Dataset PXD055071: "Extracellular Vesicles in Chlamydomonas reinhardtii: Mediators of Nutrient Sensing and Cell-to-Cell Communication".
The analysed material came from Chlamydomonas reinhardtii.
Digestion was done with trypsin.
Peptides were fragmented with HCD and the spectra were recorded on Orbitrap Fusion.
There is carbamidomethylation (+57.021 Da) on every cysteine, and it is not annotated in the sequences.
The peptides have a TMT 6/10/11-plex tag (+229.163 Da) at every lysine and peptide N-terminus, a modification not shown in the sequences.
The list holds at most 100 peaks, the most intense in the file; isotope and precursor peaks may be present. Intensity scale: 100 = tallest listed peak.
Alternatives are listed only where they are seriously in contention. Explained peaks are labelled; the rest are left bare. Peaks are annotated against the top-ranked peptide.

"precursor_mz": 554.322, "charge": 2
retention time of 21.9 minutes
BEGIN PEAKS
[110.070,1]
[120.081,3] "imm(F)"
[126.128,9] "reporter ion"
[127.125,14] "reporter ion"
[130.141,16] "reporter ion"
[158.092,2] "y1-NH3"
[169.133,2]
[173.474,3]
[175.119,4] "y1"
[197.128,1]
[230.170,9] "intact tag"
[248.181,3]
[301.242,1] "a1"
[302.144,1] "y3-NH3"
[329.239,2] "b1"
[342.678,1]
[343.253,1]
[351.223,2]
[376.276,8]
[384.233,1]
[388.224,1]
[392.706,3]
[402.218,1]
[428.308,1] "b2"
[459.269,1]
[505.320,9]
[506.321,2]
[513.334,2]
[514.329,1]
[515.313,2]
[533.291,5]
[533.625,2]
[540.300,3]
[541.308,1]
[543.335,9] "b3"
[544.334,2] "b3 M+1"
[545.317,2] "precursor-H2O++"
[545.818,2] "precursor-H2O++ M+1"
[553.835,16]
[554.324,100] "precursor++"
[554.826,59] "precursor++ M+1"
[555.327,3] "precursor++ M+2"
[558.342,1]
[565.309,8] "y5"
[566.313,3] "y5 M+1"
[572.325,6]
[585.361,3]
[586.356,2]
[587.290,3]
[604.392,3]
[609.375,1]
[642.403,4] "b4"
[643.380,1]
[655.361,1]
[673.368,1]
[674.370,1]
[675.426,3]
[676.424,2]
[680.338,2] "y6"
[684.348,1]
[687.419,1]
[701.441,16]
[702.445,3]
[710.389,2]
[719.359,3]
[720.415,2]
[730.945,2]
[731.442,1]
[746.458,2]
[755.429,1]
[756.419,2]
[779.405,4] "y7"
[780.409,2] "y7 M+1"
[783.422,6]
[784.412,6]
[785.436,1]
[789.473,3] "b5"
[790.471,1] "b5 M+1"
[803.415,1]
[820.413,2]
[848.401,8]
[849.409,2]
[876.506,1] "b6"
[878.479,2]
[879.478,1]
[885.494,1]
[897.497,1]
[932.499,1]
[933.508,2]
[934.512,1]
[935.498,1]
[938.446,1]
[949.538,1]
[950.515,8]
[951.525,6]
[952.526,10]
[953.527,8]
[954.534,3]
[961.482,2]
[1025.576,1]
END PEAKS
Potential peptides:
1. VVDVFSGR, probability 0.99
Modified residues: only the fixed ones | Theoretical neutral mass: 1106.6287 Da | Backbone bonds with an ion: 7 of 7 | Measured neutral mass: 1106.629 Da